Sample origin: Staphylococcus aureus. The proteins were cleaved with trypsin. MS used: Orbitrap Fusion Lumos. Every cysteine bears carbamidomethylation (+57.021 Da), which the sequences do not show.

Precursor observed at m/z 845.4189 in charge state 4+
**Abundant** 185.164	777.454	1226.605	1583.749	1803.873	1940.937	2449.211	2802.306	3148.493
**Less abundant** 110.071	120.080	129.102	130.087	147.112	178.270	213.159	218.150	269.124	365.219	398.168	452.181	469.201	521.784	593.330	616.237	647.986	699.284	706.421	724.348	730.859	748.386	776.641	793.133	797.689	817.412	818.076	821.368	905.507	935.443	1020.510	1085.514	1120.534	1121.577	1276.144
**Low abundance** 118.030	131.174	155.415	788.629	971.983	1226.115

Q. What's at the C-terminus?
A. K (lysine).

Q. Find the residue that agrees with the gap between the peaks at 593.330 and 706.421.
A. It works out to 113.091, which fits leucine or isoleucine (L/I) (residue mass 113.084).

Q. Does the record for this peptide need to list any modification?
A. Yes, modified as follows: oxidation on M8.

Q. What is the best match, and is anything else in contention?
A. VIPGNEAM(+15.99)TPIAEVHTEISESDHQAILDFAK (90%); VIP(+15.99)GNEAMTPIAEVHTEISESDHQAILDFAK (10%)

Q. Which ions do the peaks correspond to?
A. {"110.071": "immonium H", "120.080": "immonium F", "129.102": "y(1)-18", "130.087": "y(1)-17", "147.112": "y(1)", "185.164": "a(2)", "213.159": "b(2)", "218.150": "y(2)", "269.124": "internal-PGN", "365.219": "y(3)", "398.168": "internal-PGNE", "469.201": "internal-PGNEA", "521.784": "y(9)^2", "593.330": "y(5)", "616.237": "internal-PGNEAM(+15.99)", "706.421": "y(6)", "730.859": "y(13)^2", "777.454": "y(7)", "817.412": "y(22)^3", "905.507": "y(8)", "1020.510": "y(18)^2", "1120.534": "y(20)^2", "1121.577": "b(11)-18", "1226.605": "y(11)-18", "1276.144": "y(23)^2", "1583.749": "y(29)^2", "1803.873": "y(16)", "1940.937": "y(17)", "3148.493": "y(29)-18"}